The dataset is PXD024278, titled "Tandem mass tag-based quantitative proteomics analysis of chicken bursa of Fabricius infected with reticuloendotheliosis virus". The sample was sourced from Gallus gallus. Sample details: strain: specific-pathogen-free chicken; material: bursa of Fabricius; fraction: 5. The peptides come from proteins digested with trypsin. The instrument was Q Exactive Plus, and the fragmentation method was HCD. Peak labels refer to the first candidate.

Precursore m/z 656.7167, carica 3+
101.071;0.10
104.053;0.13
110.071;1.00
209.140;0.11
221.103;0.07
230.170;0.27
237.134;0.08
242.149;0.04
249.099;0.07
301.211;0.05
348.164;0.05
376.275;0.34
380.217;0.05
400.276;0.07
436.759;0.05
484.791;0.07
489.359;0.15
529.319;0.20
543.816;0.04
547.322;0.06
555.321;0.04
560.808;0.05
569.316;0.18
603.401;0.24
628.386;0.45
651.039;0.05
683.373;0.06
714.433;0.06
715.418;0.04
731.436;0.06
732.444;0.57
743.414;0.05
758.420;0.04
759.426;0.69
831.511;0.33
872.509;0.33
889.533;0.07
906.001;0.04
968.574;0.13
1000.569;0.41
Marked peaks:
* 101.071 = imm Q
* 104.053 = imm M
* 110.071 = imm H
* 209.140 = int(HV-CO)
* 230.170 = intact tag
* 237.134 = int(HV)
* 242.149 = int(IQ)
* 301.211 = b1
* 376.275 = y1
* 400.276 = b2
* 484.791 = y6++
* 489.359 = y2
* 529.319 = b3
* 560.808 = b8-NH3++
* 569.316 = b8++
* 603.401 = y3
* 628.386 = b4
* 651.039 = prec-NH3+++
* 683.373 = b10++
* 714.433 = y4-H2O
* 715.418 = y4-NH3
* 731.436 = a5
* 732.444 = y4
* 759.426 = b5
* 831.511 = y5
* 872.509 = b6
* 968.574 = y6
* 1000.569 = b7
Assignment: (+229.16)-AVEVMIQHVENLK(+229.16) (0.99)
Mods: a TMT 6/10/11-plex tag on the N-terminus and a TMT 6/10/11-plex tag on K13; Monoisotopic mass: 1967.1280 Da; Error: +0.2 ppm; Matched intensity: 91%; Cleavages seen: 12 of 12; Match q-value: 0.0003; Source protein: Inositol 1,4,5-triphosphate receptor associated 2 (IRAG2, A0A8V0YPA0); Protein positions: 1208-1220; Species: Gallus gallus